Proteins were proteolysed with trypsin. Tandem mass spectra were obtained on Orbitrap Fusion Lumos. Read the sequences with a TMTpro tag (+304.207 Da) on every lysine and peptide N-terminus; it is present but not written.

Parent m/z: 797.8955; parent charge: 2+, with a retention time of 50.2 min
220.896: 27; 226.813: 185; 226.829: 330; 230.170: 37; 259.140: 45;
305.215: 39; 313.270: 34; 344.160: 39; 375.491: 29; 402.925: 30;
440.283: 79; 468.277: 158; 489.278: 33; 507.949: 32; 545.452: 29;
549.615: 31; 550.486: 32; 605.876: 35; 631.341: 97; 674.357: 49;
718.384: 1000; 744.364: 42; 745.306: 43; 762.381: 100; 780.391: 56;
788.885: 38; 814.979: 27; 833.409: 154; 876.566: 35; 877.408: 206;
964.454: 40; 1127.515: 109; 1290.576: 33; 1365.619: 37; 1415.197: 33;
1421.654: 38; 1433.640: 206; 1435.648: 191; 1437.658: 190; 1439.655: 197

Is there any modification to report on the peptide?
Yes: deamidation on N4.

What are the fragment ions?
y4 (489.278), y6 +TQ (718.384), y7 +N[Deamidated] (833.409), y8 +M (964.454), y9 +Y (1127.515), b1 +Y (468.277), b2 +Y (631.341), b3 +M (762.381), b4 +N[Deamidated] (877.408), y2-NH3 (259.140), b3-H2O (744.364), a1 (440.283), precursor-H2O 2+ (788.885), tag ion (305.215)

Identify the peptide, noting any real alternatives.
YYMN[Deamidated]TQNVTR
Chance of being right: 0.99
Also possible: none close

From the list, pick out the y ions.
y4, y6, y7, y8 and y9.

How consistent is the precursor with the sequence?
By calculation the m/z is 797.8964, which means an error of -1.1 ppm.

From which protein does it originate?
Outer membrane protein beta-barrel domain-containing protein (Bd1946, Q6MLR1), residues 150 to 159.